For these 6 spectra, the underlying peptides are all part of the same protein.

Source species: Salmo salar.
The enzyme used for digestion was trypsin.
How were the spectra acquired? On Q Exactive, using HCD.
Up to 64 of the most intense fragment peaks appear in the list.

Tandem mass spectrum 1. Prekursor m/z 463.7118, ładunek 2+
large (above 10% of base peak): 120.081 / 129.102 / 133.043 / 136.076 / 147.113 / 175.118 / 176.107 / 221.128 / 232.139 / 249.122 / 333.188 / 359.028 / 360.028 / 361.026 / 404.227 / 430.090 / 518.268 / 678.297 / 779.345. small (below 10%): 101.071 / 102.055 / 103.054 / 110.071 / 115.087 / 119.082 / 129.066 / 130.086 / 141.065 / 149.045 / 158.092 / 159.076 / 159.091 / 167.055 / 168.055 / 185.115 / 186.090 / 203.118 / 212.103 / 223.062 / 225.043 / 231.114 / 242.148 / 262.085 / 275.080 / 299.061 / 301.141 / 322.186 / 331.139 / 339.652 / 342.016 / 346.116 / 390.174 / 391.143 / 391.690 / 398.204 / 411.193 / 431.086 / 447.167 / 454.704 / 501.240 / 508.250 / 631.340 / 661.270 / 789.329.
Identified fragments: 175.118 -> y(1), 232.139 -> y(2), 333.188 -> y(3), 404.227 -> y(4), 518.268 -> y(5), 678.297 -> y(6), 339.652 -> y(6)^2+, 779.345 -> y(7), 390.174 -> y(7)^2+, 249.122 -> b(2), 158.092 -> y(1)-NH3, 501.240 -> y(5)-NH3, 661.270 -> y(6)-NH3, 331.139 -> y(6)-NH3^2+, 231.114 -> b(2)-H2O, 391.143 -> b(3)-H2O, 221.128 -> a(2), 454.704 -> p-H2O^2+, 141.065 -> int. TG-H2O, 159.076 -> int. TG, 262.085 -> int. TC(+57.02), 275.080 -> int. C(+57.02)N, 346.116 -> int. C(+57.02)NA, 447.167 -> int. TC(+57.02)NA, 120.081 -> immonium F, 133.043 -> immonium C(cam)
Suggested sequence: FTC(+57.02)NATGR (firm)

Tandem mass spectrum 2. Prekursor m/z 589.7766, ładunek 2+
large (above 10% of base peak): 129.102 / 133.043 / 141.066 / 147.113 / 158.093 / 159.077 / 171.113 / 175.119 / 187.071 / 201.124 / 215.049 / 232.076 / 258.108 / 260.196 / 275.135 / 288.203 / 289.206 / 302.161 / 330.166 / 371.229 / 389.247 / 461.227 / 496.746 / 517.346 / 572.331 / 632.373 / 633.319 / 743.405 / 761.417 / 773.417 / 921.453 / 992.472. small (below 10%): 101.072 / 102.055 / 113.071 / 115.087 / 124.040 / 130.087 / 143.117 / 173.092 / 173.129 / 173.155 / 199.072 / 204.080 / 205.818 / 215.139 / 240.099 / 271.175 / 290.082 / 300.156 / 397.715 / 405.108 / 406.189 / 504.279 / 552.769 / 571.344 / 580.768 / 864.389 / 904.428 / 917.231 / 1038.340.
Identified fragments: 147.113 -> y(1), 517.346 -> y(4), 632.373 -> y(5), 761.417 -> y(6), 921.453 -> y(7), 461.227 -> y(7)^2+, 496.746 -> y(8)^2+, 187.071 -> b(2), 258.108 -> b(3), 129.102 -> y(1)-H2O, 130.087 -> y(1)-NH3, 743.405 -> y(6)-H2O, 904.428 -> y(7)-NH3, 240.099 -> b(3)-H2O, 159.077 -> a(2), 580.768 -> p-H2O^2+, 204.080 -> int. AC(+57.02)-CO, 215.139 -> int. TL, 232.076 -> int. AC(+57.02), 290.082 -> int. C(+57.02)E, 330.166 -> int. DTL, 405.108 -> int. C(+57.02)ED, 102.055 -> immonium E, 133.043 -> immonium C(cam)
Suggested sequence: GEAC(+57.02)EDTLRK (firm)

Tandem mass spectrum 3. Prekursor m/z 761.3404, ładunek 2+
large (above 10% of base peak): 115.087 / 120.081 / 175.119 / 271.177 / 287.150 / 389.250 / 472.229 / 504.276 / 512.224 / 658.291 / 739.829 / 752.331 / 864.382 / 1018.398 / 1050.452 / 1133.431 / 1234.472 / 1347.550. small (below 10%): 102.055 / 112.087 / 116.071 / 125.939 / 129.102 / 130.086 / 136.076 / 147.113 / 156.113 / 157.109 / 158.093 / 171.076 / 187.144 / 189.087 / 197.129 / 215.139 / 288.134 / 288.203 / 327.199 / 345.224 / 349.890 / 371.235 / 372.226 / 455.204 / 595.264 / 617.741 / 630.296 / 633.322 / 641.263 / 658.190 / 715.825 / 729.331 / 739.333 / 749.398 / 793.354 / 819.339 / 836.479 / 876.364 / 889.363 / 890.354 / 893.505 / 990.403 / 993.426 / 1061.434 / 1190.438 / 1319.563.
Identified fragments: 175.119 -> y(1), 288.203 -> y(2), 389.250 -> y(3), 504.276 -> y(4), 633.322 -> y(5), 793.354 -> y(6), 864.382 -> y(7), 993.426 -> y(8), 1050.452 -> y(9), 472.229 -> b(4), 658.291 -> b(6), 729.331 -> b(7), 889.363 -> b(8), 1018.398 -> b(9), 1133.431 -> b(10), 1234.472 -> b(11), 617.741 -> b(11)^2+, 1347.550 -> b(12), 157.109 -> y(1)-H2O, 158.093 -> y(1)-NH3, 271.177 -> y(2)-NH3, 371.235 -> y(3)-H2O, 372.226 -> y(3)-NH3, 595.264 -> y(10)-NH3^2+, 455.204 -> b(4)-NH3, 512.224 -> b(5)-NH3, 641.263 -> b(6)-NH3, 288.134 -> a(3), 630.296 -> a(6), 990.403 -> a(9), 1319.563 -> a(12), 752.331 -> p-H2O^2+, 187.144 -> int. TL-CO, 197.129 -> int. TL-H2O, 215.139 -> int. TL, 102.055 -> immonium E, 112.087 -> immonium R-NH3, 120.081 -> immonium F
Suggested sequence: (-17.03)-QGFRGEAC(+57.02)EDTLR (firm)

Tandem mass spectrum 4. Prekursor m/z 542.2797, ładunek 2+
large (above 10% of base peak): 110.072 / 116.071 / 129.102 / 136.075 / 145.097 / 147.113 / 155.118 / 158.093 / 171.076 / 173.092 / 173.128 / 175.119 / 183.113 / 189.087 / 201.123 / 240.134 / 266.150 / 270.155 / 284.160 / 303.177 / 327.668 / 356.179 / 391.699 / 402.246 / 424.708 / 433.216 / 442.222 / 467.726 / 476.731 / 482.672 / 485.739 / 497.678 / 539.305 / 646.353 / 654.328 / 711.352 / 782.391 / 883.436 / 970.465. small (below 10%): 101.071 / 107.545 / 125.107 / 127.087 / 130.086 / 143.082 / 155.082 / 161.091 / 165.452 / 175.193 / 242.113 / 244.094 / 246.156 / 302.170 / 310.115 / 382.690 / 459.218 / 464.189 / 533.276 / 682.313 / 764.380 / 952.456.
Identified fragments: 175.119 -> y(1), 246.156 -> y(2), 303.177 -> y(3), 402.246 -> y(4), 539.305 -> y(5), 270.155 -> y(5)^2+, 654.328 -> y(6), 327.668 -> y(6)^2+, 711.352 -> y(7), 356.179 -> y(7)^2+, 782.391 -> y(8), 391.699 -> y(8)^2+, 883.436 -> y(9), 442.222 -> y(9)^2+, 970.465 -> y(10), 485.739 -> y(10)^2+, 201.123 -> b(2), 302.170 -> b(3), 682.313 -> b(7), 158.093 -> y(1)-NH3, 764.380 -> y(8)-H2O, 382.690 -> y(8)-H2O^2+, 433.216 -> y(9)-H2O^2+, 952.456 -> y(10)-H2O, 476.731 -> y(10)-H2O^2+, 183.113 -> b(2)-H2O, 284.160 -> b(3)-H2O, 173.128 -> a(2), 533.276 -> p-H2O^2+, 145.097 -> int. TA-CO, 155.082 -> int. TA-H2O, 161.091 -> int. ST-CO, 171.076 -> int. ST-H2O, 173.092 -> int. TA, 189.087 -> int. ST, 244.094 -> int. AGD, 310.115 -> int. GDH, 110.072 -> immonium H
Suggested sequence: LSTAGDHVGAR (firm)

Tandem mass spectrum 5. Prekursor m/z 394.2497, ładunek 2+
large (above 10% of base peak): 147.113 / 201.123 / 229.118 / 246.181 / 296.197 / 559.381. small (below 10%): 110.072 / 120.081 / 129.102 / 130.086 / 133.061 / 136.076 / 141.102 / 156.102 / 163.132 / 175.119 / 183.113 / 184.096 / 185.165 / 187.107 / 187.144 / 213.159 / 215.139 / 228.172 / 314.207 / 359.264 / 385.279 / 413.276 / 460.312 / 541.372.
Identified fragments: 147.113 -> y(1), 246.181 -> y(2), 359.264 -> y(3), 460.312 -> y(4), 559.381 -> y(5), 229.118 -> b(2), 129.102 -> y(1)-H2O, 130.086 -> y(1)-NH3, 228.172 -> y(2)-H2O, 541.372 -> y(5)-H2O, 201.123 -> a(2), 185.165 -> int. IV-CO, 187.144 -> int. TL-CO, 213.159 -> int. IV, 215.139 -> int. TL, 296.197 -> int. IVT-H2O, 314.207 -> int. IVT, 413.276 -> int. VTLV
Suggested sequence: DIVTLVK (firm)

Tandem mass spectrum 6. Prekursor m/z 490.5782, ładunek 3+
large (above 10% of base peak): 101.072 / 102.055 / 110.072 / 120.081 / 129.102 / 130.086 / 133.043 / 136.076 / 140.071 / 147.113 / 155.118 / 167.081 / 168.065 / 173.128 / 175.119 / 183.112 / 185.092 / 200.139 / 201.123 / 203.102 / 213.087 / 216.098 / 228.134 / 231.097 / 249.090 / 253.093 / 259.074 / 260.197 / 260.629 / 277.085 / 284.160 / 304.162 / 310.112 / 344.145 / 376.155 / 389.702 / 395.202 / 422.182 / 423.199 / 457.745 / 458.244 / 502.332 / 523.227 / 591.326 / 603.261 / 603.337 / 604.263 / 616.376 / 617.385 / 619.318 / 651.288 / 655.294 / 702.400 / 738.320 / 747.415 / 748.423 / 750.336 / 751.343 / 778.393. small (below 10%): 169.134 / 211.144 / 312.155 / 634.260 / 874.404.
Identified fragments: 175.119 -> y(1), 422.182 -> y(3), 523.227 -> y(4), 651.288 -> y(5), 738.320 -> y(6), 253.093 -> b(2), 310.112 -> b(3), 423.199 -> b(4), 260.629 -> b(5)^2+, 619.318 -> b(6), 634.260 -> y(5)-NH3, 395.202 -> a(4), 591.326 -> a(6), 101.072 -> immonium Q, 110.072 -> immonium H, 133.043 -> immonium C(cam)
Suggested sequence: HDGIPVLSQTSC(+57.02)R (firm)

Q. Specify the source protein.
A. Complement component C8 alpha chain (c8a, A0A1S3LZ65).

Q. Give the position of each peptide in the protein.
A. FTCNATGR (132-139), DIVTLVK (449-455), LSTAGDHVGAR (501-511), HDGIPVLSQTSCR (536-548), QGFRGEACEDTLR (553-565), GEACEDTLRK (557-566).

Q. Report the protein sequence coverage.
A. 9% of the sequence (53 out of 615 residues).